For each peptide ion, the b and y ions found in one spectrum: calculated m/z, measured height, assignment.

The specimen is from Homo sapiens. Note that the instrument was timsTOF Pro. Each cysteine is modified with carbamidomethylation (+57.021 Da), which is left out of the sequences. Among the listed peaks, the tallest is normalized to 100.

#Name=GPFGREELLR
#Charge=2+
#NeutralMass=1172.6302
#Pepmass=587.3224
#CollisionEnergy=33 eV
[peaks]
530.330: 100 [y4] / 401.287: 82 [y3] / 302.150: 64 [b3] / 773.358: 58 [b7]
886.442: 46 [b8] / 288.203: 44 [y2] / 644.315: 44 [b6] / 659.372: 35 [y5]
1019.563: 32 [y8] / 515.273: 30 [b5] / 872.495: 24 [y7] / 359.171: 23 [b4]
999.526: 19 [b9] / 1116.616: 18 [y9]

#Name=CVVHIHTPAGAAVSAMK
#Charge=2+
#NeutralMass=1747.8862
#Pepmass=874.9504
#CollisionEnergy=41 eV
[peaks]
609.318: 100 [b5] / 847.424: 57 [b7] / 902.476: 46 [y10] / 746.377: 43 [b6]
496.234: 41 [b4] / 349.190: 37 [y3] / 260.106: 33 [b2] / 436.222: 33 [y4]
1015.514: 33 [b9] / 1471.747: 28 [b15] / 1253.667: 27 [y13] / 1214.610: 26 [b12]
606.328: 17 [y6] / 1003.524: 17 [y11] / 535.291: 17 [y5] / 1140.583: 17 [y12]
359.175: 9 [b3] / 1313.678: 7 [b13]

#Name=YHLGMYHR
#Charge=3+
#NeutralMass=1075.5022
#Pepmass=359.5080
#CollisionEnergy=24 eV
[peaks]
663.303: 100 [y5] / 475.241: 71 [y3] / 303.644: 48 [y4^2] / 457.227: 42 [y7^2]
606.282: 41 [y4] / 471.235: 37 [b4] / 312.178: 34 [y2] / 388.697: 31 [y6^2]
301.130: 31 [b2] / 332.155: 28 [y5^2] / 414.214: 25 [b3] / 776.387: 14 [y6]
602.276: 7 [b5]

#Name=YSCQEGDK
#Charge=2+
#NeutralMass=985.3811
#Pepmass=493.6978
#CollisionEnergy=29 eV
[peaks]
736.293: 100 [y6] / 319.161: 57 [y3] / 448.204: 53 [y4] / 823.325: 42 [y7]
251.103: 35 [b2] / 262.140: 21 [y2] / 576.262: 10 [y5] / 668.234: 10 [b5]